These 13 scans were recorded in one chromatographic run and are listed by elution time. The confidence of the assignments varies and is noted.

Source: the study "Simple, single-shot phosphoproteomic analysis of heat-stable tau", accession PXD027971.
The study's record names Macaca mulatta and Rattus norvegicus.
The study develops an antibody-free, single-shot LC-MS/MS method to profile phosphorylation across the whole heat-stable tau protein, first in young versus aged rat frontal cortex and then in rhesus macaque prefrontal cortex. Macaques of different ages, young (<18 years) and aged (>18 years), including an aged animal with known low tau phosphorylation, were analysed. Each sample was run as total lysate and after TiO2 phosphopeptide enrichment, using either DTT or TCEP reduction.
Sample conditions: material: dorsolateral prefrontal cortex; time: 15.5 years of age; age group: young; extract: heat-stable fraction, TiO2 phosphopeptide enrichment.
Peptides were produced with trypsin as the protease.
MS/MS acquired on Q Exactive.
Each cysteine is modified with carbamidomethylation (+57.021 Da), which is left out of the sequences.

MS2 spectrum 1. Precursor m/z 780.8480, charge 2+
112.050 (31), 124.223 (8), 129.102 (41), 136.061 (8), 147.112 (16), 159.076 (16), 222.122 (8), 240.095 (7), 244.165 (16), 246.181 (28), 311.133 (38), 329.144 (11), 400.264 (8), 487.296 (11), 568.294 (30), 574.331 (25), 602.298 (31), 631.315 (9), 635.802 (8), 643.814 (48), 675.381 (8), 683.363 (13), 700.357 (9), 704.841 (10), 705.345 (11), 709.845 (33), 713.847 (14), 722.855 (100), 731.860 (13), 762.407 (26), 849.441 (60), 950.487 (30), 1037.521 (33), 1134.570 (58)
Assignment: ASTS[Phospho]PSTSSTSSRPK (prob. 0.98)
Mods: phosphorylation on S4
Peak identities:
849.44 y(8)+
1134.57 y(11)+
129.10 y(1)-H2O+
1037.52 y(10)+
602.30 y(12)-H3PO4++
950.49 y(9)+
762.41 y(7)+
574.33 y(5)+
147.11 y(1)+
159.08 b(2)+
244.17 y(2)+
731.86 prec-H3PO4++
329.14 b(4)-H3PO4+
487.30 y(4)+
675.38 y(6)+
400.26 y(3)+

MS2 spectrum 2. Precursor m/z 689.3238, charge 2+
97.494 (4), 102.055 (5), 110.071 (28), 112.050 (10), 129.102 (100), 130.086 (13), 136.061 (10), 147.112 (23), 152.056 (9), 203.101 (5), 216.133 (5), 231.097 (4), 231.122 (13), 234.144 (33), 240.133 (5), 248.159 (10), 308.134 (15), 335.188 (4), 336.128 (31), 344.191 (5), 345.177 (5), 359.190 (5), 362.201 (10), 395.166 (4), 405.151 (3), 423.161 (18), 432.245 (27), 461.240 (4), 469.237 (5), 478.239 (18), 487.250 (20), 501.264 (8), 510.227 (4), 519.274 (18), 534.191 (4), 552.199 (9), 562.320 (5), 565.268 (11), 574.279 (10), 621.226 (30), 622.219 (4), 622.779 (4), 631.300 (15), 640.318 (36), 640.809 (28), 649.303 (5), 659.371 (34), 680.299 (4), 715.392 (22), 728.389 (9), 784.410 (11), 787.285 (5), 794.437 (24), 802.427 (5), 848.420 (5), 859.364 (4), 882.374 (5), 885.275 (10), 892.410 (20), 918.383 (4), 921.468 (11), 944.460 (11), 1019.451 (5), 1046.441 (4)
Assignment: TEKHS[Phospho]PVSPSTK (prob. 0.99)
Mods: phosphorylation on S5
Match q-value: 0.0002
Peak identities:
129.10 y(1)-H2O+
110.07 imm. H
432.25 y(4)+
147.11 y(1)+
715.39 y(7)+
478.24 b(4)-H2O+
519.27 y(5)+
130.09 y(1)-NH3+
784.41 y(8)-H3PO4+
921.47 y(9)-H3PO4+
565.27 b(5)-H3PO4+
574.28 y(10)++
248.16 y(2)+
501.26 y(5)-H2O+
102.06 imm. E
848.42 b(8)-H3PO4+
359.19 b(3)+
1019.45 y(9)+
203.10 a(2)+
461.24 y(9)-H3PO4++
859.36 b(7)+
335.19 y(3)+
231.10 b(2)+
510.23 y(9)++

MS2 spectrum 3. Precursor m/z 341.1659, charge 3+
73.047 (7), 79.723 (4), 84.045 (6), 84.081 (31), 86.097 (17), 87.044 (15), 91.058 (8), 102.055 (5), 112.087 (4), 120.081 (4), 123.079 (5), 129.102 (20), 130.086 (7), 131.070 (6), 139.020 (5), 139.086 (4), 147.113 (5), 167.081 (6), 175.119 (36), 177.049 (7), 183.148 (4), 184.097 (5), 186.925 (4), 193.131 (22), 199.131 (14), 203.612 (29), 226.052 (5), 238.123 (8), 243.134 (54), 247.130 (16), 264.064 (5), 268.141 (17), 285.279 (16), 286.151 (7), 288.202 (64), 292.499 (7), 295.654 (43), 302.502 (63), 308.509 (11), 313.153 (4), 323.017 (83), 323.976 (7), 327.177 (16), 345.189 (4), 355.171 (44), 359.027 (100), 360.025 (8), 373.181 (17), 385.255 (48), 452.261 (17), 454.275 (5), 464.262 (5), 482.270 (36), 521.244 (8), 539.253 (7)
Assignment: ERSPS[Phospho]PLR (prob. 0.75); alternatively ERS[Phospho]PSPLR (prob. 0.25)
Protein: Calcium-regulated heat-stable protein 1 (CARHSP1, F7F6H6)
Protein's organism: Macaca mulatta
Peak identities (first sequence):
288.20 y(2)+
385.26 y(3)+
355.17 b(3)-H2O+
175.12 y(1)+
193.13 y(3)++
268.14 b(2)-H2O+
373.18 b(3)+
86.10 imm. L/I
308.51 prec-H3PO4+++
539.25 b(5)-H3PO4+
286.15 b(2)+
84.05 imm. E-H2O
454.28 y(4)-H3PO4+
102.06 a(1)+
345.19 a(3)+
112.09 imm. R-NH3

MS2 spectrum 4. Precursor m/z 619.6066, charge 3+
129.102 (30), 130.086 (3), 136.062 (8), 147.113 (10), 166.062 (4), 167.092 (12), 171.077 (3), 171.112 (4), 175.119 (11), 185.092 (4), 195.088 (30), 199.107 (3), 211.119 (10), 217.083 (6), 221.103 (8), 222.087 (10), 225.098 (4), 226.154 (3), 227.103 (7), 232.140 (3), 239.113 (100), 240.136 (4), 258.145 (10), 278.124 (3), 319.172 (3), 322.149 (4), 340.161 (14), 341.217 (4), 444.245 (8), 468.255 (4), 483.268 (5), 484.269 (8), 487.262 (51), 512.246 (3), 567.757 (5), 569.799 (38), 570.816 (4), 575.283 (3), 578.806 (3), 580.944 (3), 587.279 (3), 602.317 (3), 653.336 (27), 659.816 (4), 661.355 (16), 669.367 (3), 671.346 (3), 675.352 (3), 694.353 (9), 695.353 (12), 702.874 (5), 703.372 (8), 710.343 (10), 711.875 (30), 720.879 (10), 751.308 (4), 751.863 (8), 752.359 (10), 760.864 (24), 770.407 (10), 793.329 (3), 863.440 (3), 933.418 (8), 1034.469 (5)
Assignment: THTTALTGRS[Phospho]PS[Phospho]PASGR (prob. 0.90); alternatively THTTALT[Phospho]GRSPS[Phospho]PASGR (prob. 0.05)
Mods: phosphorylation on S10 and phosphorylation on S12
Peak identities (first sequence):
239.11 b(2)+
487.26 y(5)+
653.34 y(7)-H3PO4+
760.86 y(15)-H3PO4++
340.16 b(3)+
175.12 y(1)+
710.34 y(14)-H3PO4++
211.12 a(2)+
221.10 b(2)-H2O+
567.76 y(11)-H3PO4++
751.31 y(7)+
322.15 b(3)-H2O+
659.82 y(13)-H3PO4++
232.14 y(2)+
512.25 b(5)+
319.17 y(3)+

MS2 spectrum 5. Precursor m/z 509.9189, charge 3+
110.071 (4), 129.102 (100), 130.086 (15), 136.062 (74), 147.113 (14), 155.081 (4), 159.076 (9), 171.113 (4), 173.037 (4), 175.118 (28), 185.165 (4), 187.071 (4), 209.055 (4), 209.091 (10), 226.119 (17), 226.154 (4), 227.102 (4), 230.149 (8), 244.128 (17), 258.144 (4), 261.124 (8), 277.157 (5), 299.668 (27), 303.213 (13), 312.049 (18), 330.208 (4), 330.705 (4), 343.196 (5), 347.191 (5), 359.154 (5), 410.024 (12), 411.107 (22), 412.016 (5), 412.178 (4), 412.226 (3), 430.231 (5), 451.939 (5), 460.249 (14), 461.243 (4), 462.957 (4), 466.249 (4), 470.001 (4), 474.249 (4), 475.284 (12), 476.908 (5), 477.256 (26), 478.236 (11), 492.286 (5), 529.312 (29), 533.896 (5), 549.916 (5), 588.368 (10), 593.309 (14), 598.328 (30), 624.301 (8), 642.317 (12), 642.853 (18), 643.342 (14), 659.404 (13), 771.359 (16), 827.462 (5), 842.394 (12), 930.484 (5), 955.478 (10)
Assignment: VRTES[Phospho]SEALKAEK (prob. 0.45); alternatively VRTESS[Phospho]EALKAEK (prob. 0.40); alternatively VRT[Phospho]ESSEALKAEK (prob. 0.15)
Peak identities (first sequence):
129.10 y(1)-H2O+
477.26 prec-H3PO4+++
771.36 b(7)-H3PO4+
130.09 y(1)-NH3+
147.11 y(1)+
659.40 y(6)+
842.39 b(8)-H3PO4+
642.32 b(6)-H3PO4+
475.28 y(4)+
955.48 b(9)-H3PO4+
588.37 y(5)+
347.19 y(3)+
330.21 y(6)++
258.14 y(2)-H2O+

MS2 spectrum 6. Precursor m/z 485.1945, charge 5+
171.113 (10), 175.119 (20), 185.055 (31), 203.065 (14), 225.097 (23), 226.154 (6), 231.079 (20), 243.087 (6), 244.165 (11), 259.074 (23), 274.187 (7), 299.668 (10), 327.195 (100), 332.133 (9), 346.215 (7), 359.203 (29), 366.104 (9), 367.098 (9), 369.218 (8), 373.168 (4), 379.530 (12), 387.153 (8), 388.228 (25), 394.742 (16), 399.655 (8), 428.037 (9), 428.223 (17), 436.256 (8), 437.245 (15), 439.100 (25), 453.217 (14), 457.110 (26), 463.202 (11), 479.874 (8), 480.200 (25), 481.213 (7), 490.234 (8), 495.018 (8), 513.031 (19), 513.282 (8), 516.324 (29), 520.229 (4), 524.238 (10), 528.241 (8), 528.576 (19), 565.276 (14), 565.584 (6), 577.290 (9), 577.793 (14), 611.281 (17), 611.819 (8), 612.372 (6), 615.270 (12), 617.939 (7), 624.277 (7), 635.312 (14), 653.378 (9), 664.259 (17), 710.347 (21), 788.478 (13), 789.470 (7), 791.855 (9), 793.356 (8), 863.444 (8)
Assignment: DDSHSAEDS[Phospho]EDEKEDHKNVR (prob. 0.65); alternatively DDSHS[Phospho]AEDSEDEKEDHKNVR (prob. 0.15); alternatively DDS[Phospho]HSAEDSEDEKEDHKNVR (prob. 0.10)
Peak identities (first sequence):
327.20 y(5)++
516.32 y(4)+
388.23 y(3)+
175.12 y(1)+
203.07 a(2)+
635.31 y(10)++
577.79 y(9)++
653.38 y(5)+
791.86 y(13)-H3PO4++
513.28 y(8)++
274.19 y(2)+

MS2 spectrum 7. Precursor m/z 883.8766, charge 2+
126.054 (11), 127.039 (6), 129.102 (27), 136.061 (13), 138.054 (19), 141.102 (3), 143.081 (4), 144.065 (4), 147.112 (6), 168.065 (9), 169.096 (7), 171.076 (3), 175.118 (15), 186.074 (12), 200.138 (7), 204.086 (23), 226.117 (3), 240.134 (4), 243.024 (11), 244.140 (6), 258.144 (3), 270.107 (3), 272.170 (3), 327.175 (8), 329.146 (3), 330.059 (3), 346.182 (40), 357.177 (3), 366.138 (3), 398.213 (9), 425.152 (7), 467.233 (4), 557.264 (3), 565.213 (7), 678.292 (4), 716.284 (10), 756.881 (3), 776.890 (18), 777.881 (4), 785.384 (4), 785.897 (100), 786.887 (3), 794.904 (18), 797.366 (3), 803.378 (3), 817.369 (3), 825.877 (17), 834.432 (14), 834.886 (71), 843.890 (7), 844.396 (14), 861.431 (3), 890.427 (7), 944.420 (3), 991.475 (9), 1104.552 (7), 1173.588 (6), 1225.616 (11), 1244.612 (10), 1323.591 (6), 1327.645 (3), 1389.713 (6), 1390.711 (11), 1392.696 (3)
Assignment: SRT[Phospho]AS[Phospho]LTSAASIDGNR (prob. 0.60); alternatively S[Phospho]RTAS[Phospho]LTSAASIDGNR (prob. 0.40)
Peak identities (first sequence):
834.89 prec-H3PO4++
346.18 y(3)+
175.12 y(1)+
1244.61 y(13)-H3PO4+
398.21 b(4)-H3PO4+
991.48 y(10)+
327.18 b(3)-H3PO4+
1104.55 y(11)+
565.21 b(5)-H3PO4+
890.43 y(9)+
425.15 b(3)+
1173.59 y(12)-H3PO4+
1323.59 b(13)-H3PO4+
244.14 b(2)+
785.38 y(8)-H2O+
678.29 b(6)-H3PO4+
557.26 y(5)-NH3+

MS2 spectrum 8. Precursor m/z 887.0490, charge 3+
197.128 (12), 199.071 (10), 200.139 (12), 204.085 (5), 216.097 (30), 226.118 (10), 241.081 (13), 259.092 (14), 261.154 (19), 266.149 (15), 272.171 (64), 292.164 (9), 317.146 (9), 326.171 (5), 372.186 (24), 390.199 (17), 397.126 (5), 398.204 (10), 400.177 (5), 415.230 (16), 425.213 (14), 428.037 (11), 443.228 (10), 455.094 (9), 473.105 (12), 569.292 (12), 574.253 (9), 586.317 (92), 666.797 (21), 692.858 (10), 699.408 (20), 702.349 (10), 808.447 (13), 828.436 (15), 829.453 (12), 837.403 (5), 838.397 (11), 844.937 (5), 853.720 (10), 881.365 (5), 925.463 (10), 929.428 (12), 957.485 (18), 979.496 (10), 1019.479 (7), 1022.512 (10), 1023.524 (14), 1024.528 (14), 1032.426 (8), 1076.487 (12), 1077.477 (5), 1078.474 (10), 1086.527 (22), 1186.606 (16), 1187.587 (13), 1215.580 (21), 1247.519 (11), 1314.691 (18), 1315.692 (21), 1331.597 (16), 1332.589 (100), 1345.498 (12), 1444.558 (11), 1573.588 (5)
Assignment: SQTTTGRDS[Phospho]DTDVEEEELPVENK (prob. 0.35); alternatively SQTT[Phospho]TGRDSDTDVEEEELPVENK (prob. 0.25); alternatively SQTTT[Phospho]GRDSDTDVEEEELPVENK (prob. 0.15); alternatively SQTTTGRDSDT[Phospho]DVEEEELPVENK (prob. 0.15)
Peak identities (first sequence):
586.32 y(5)+
216.10 b(2)+
372.19 y(3)-H2O+
1086.53 y(9)+
1215.58 y(10)+
699.41 y(6)+
261.15 y(2)+
957.49 y(8)+
390.20 y(3)+
828.44 y(7)+
1345.50 b(12)+
569.29 y(5)-NH3+
1444.56 b(13)+
1247.52 b(12)-H3PO4+
199.07 b(2)-NH3+
317.15 b(3)+
881.37 prec-NH3+++
326.17 int PVE
1573.59 b(14)+
400.18 b(4)-H2O+

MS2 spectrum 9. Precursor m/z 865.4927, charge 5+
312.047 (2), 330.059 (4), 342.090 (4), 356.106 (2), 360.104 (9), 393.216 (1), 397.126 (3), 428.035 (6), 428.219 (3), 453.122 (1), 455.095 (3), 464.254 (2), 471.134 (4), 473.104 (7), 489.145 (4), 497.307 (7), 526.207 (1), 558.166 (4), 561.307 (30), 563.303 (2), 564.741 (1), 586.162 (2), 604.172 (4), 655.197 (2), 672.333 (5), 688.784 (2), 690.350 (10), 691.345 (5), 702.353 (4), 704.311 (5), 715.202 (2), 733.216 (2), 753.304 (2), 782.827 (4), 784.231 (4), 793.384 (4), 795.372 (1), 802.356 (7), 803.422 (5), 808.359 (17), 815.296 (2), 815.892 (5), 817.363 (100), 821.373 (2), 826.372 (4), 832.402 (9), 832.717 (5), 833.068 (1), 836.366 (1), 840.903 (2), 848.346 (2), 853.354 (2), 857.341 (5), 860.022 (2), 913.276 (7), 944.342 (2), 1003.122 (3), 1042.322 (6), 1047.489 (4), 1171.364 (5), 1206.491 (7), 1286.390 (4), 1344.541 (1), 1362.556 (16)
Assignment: KEDS[Phospho]DEEEEDDS[Phospho]EEDDEDDEDEDEDEDEIEPAVM[Oxidation]K (prob. 0.90)
Mods: phosphorylation on S4, phosphorylation on S12 and oxidation on M34
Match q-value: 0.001
Peak identities:
561.31 y(5)+
690.35 y(6)+
360.10 int EDD
497.31 y(5)-CH4SO+
913.28 b(7)+
1042.32 b(8)+
803.42 y(7)+
672.33 y(6)-H2O+
1171.36 b(9)+
1047.49 y(9)+
784.23 b(6)+
489.15 int EEDD
342.09 int EDD-H2O
1286.39 b(10)+
944.34 b(8)-H3PO4+
815.30 b(7)-H3PO4+
464.25 y(4)+
655.20 b(5)+
393.22 y(3)+

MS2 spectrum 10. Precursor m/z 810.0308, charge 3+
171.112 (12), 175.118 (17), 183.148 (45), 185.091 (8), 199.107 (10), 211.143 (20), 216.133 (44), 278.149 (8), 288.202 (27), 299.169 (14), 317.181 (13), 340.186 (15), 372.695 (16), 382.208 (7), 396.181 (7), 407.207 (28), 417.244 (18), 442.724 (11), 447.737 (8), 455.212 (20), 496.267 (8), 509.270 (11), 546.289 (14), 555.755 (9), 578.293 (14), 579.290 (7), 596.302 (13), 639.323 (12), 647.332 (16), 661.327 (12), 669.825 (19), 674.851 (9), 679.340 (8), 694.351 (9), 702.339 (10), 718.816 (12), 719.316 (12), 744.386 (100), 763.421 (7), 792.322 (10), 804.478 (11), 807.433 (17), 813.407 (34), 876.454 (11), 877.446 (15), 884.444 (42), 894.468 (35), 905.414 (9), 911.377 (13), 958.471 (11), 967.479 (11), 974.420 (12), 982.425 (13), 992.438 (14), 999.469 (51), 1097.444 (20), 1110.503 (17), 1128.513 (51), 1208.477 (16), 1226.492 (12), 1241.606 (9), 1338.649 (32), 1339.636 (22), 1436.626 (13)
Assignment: SKTPPS[Phospho]NLSPIEDAS[Phospho]PTEELR (prob. 0.70); alternatively SKT[Phospho]PPSNLSPIEDAS[Phospho]PTEELR (prob. 0.25)
Peak identities (first sequence):
744.39 y(6)+
1128.51 y(10)-H3PO4+
999.47 y(9)-H3PO4+
183.15 int PI-CO
216.13 b(2)+
884.44 y(8)-H3PO4+
894.47 b(9)-H3PO4+
813.41 y(7)-H3PO4+
1338.65 y(12)-H3PO4+
407.21 y(7)-H3PO4++
288.20 y(2)+
1097.44 y(9)+
455.21 int PIED
211.14 int PI
669.83 y(12)-H3PO4++
417.24 y(3)+
175.12 y(1)+
807.43 b(8)-H3PO4+
1208.48 y(10)-H2O+
647.33 y(5)+
372.70 y(6)++
340.19 int PIE
546.29 y(4)+
992.44 b(9)+
299.17 b(3)-H2O+
982.43 y(8)+
317.18 b(3)+
1436.63 y(12)+
911.38 y(7)+
719.32 y(12)++ M+1
974.42 b(9)-H2O+
1226.49 y(10)+
718.82 y(12)++
442.72 y(8)-H3PO4++
199.11 b(2)-NH3+
792.32 b(7)+
1241.61 y(11)-H3PO4+
694.35 b(7)-H3PO4+
905.41 b(8)+
496.27 b(10)-H3PO4++
447.74 b(9)-H3PO4++
185.09 int SP

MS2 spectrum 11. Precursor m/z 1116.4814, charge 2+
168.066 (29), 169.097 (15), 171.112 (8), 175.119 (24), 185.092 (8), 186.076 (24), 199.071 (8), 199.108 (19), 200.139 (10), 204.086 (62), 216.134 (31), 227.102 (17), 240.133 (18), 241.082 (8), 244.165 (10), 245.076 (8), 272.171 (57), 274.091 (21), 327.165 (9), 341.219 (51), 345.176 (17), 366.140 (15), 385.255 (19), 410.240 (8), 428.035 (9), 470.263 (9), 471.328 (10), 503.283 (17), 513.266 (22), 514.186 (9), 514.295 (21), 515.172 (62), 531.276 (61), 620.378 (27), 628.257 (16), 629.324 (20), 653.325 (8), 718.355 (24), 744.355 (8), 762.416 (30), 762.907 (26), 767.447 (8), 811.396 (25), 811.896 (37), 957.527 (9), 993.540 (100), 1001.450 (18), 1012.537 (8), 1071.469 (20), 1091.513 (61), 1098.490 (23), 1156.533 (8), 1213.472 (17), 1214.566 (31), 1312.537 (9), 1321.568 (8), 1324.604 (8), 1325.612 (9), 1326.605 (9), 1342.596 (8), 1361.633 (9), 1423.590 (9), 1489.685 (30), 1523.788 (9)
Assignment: QSSNDLFQVNSTS[Phospho]DDEIPR (prob. 0.55); alternatively QSSNDLFQVNS[Phospho]TSDDEIPR (prob. 0.25); alternatively QSSNDLFQVNST[Phospho]SDDEIPR (prob. 0.15)
Peak identities (first sequence):
515.17 b(5)-NH3+
272.17 y(2)+
1214.57 y(11)-H3PO4+
1489.69 y(13)-H3PO4+
175.12 y(1)+
514.30 y(4)+
629.32 y(5)+
385.26 y(3)+
1213.47 y(10)+
628.26 b(6)-NH3+
1312.54 y(11)+
514.19 b(5)-H2O+
199.07 b(2)-NH3+
744.36 y(6)+

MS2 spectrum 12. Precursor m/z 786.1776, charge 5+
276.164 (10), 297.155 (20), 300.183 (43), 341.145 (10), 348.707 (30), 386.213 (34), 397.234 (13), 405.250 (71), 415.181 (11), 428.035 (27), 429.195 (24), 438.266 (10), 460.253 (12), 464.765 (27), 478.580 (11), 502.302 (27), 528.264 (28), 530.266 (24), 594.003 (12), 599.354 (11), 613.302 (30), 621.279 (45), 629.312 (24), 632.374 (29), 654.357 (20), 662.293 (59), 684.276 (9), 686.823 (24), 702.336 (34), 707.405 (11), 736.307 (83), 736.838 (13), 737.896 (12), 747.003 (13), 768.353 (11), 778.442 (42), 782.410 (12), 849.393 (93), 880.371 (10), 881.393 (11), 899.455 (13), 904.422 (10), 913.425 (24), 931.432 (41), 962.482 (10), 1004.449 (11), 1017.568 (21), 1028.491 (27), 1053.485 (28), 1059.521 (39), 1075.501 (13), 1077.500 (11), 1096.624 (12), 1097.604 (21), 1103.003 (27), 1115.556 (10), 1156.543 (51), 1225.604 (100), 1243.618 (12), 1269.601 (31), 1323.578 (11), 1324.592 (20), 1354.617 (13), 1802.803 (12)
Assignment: ALDEVTSSQPPPLPPPPPPAQETQEPS[Phospho]PILDSEETR (prob. 0.90)
Mods: phosphorylation on S27
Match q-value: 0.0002
Protein: Drebrin (DBN1, F6WFH5)
Protein's organism: Macaca mulatta
Peak identities:
1225.60 y(11)-H3PO4+
849.39 y(7)+
736.31 y(6)+
405.25 int PPPL
662.29 y(11)++
621.28 y(5)+
931.43 b(9)+
1059.52 y(9)+
613.30 y(11)-H3PO4++
528.26 b(5)+
1053.49 y(19)-H3PO4++
1028.49 b(10)+
502.30 int PPPLP
913.43 b(9)-H2O+
629.31 b(6)+
530.27 y(9)++
429.20 b(4)+
297.16 int PAQ
460.25 int PPPPA
1323.58 y(11)+
599.35 int PPPLPP
962.48 y(8)+
276.16 y(2)+

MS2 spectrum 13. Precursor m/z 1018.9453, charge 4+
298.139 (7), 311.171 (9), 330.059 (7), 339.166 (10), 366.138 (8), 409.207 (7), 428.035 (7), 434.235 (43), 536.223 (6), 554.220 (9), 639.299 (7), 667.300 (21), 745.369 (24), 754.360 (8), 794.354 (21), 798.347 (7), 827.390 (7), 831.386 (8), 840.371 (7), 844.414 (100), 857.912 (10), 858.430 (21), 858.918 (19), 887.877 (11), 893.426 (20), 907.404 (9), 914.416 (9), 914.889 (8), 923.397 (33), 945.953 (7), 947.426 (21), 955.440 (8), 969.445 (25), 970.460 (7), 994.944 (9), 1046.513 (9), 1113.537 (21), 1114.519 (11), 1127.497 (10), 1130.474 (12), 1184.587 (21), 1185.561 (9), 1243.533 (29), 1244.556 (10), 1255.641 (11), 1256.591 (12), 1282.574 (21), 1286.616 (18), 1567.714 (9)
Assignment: EETGHLMQAEDTSHHAAPMSVPEPHAATVS[Phospho]PPTDGTTR (prob. 0.50); alternatively EETGHLMQAEDTSHHAAPMSVPEPHAAT[Phospho]VSPPTDGTTR (prob. 0.35)
Peak identities (first sequence):
844.41 y(8)+
434.24 y(4)+
923.40 b(17)++
1243.53 b(23)++
745.37 y(15)-H3PO4++
858.43 y(17)-H3PO4++
794.35 y(15)++
1282.57 y(12)+
1184.59 y(12)-H3PO4+
667.30 b(6)+
1113.54 y(11)-H3PO4+
1130.47 b(21)++
887.88 b(16)++
1114.52 y(21)++
1255.64 y(13)-H3PO4+
907.40 y(17)++
554.22 b(5)+
1185.56 y(23)++
914.89 b(17)-NH3++
827.39 y(8)-NH3+
798.35 b(7)+